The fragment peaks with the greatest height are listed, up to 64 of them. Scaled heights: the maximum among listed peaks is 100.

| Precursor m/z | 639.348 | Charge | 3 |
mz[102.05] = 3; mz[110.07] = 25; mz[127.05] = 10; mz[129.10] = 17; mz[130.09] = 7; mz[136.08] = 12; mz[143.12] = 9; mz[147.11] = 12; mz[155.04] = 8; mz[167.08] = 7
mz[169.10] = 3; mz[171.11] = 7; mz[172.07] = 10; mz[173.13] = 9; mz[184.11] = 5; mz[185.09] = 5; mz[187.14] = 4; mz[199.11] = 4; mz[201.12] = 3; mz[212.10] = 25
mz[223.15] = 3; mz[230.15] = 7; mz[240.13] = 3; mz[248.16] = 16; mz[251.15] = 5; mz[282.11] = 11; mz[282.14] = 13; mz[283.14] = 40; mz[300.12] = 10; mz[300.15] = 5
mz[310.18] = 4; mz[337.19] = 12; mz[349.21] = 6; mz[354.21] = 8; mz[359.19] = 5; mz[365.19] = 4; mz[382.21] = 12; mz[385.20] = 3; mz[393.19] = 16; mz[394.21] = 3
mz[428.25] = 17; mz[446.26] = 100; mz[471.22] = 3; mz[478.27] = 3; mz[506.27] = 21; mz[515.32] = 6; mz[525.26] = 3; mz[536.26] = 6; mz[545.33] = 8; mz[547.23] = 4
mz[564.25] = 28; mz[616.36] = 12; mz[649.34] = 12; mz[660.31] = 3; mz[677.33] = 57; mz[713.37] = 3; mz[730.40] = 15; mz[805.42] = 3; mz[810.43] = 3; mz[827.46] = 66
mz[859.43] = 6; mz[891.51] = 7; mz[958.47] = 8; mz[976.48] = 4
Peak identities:
- y1, 147.11
- y2, 248.16
- y3, 349.21
- y4, 446.26
- y5, 545.33
- y6, 616.36
- y7, 730.40
- y8, 827.46
- b2, 172.07
- b6, 564.25
- b7, 677.33
- b10, 976.48
- y1-H2O, 129.10
- y1-NH3, 130.09
- y2-H2O, 230.15
- y4-H2O, 428.25
- y8-NH3, 810.43
- b2-NH3, 155.04
- b6-NH3, 547.23
- b7-NH3, 660.31
- b10-H2O, 958.47
- a6, 536.26
- a7, 649.34
- internal AV-CO, 143.12
- internal PS-H2O, 167.08
- internal AV, 171.11
- internal NP-CO, 184.11
- internal PS, 185.09
- internal PT, 199.11
- internal NP, 212.10
- internal HI-CO, 223.15
- internal HI, 251.15
- internal PTT-H2O, 282.14
- internal PNA, 283.14
- internal PTT, 300.15
- internal PNAV, 382.21
- internal PSAH, 393.19
- internal PSAHI, 506.27
- imm H, 110.07
Leading candidate: GNPSAHIPTTIPNAVPTTK, 99%
Elemental formula: C84H138N24O27 | Explained intensity: 82% | Backbone bonds with an ion: 12 of 18 | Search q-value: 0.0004 | From protein: Uncharacterized protein (HMPREF9195_02368, A0AA87TFG2) | Protein positions: 537-555

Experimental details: Sample conditions: material: cell pellet. The peptides come from proteins digested with trypsin. Spectrometer: Q Exactive.